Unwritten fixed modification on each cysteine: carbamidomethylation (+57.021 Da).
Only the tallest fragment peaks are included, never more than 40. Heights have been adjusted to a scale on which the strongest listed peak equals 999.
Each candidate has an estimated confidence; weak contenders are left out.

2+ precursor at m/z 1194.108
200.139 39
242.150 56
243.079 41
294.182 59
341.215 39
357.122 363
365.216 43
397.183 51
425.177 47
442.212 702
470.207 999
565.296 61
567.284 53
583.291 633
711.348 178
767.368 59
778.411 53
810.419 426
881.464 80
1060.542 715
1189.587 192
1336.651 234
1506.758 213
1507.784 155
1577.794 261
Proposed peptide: (-17.03)-QMNILQVAGLFEPGQNVAEAFK (prob. 99%)
Modifications: cyclisation to pyroglutamate on the N-terminus; Chemical formula: C108H167N27O32S; Matched intensity: 95%; Backbone bonds with an ion: 14 of 21; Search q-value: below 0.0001; Protein match: Na(+)-translocating NADH-quinone reductase subunit C (nqrC, Q5LLI9); Organism: Ruegeria pomeroyi; Observed mass: 2386.201 Da; Order not fixed by the main ion series: Q1-M2, G9-L10, P13-Q15, N16-V17, A18-E19, F21-K22
Marked peaks: y2 at 294.182 | y3 at 365.216 | y5 at 565.296 | y7 at 778.411 | y10 at 1060.542 | y11 at 1189.587 | y12 at 1336.651 | y14 at 1506.758 | y15 at 1577.794 | b2 at 243.079 | b3 at 357.122 | b4 at 470.207 | b5 at 583.291 | b6 at 711.348 | b7 at 810.419 | b8 at 881.464 | a4 at 442.212 | internal LQ at 242.150 | internal NIL at 341.215 | internal PGQN at 397.183 | internal PGQNVA at 567.284

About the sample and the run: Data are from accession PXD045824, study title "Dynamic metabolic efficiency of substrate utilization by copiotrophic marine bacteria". The study covers Alteromonas macleodii and Ruegeria pomeroyi DSS-3. The sample: strain: DSS-3; material: cells; medium: acetate. Enzyme used for proteolysis: trypsin. Recorded on Orbitrap Fusion.